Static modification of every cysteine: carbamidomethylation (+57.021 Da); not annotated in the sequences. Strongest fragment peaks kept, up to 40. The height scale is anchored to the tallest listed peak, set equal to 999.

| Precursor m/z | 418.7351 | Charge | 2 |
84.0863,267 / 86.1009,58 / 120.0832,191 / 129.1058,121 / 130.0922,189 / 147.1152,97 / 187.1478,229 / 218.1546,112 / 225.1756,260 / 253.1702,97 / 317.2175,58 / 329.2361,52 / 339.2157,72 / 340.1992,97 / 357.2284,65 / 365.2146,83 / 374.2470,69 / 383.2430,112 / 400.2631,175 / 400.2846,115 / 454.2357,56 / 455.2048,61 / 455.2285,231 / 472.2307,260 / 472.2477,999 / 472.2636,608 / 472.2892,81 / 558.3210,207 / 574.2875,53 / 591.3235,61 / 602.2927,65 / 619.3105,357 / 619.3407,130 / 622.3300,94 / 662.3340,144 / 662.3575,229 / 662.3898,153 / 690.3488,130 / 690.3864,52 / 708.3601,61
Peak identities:
| m/z | ion |
|---|---|
| 472.2477 | b4 |
| 619.3105 | b5 |
| 455.2285 | b4-NH3 |
| 662.3575 | y6-H2O |
| 120.0832 | imm F |
| 690.3488 | b6 |
| 147.1152 | y1 |
| 253.1702 | b2-NH3 |
| 340.1992 | b3-NH3 |
| 365.2146 | y3 |
| 339.2157 | b3-H2O |
| 357.2284 | b3 |
| 602.2927 | b5-NH3 |
| 591.3235 | a5 |
| 454.2357 | b4-H2O |
| 329.2361 | a3 |
Interpretation: RLSDFAK - 70%

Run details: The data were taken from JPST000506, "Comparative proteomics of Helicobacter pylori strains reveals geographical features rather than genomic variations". enzyme=trypsin.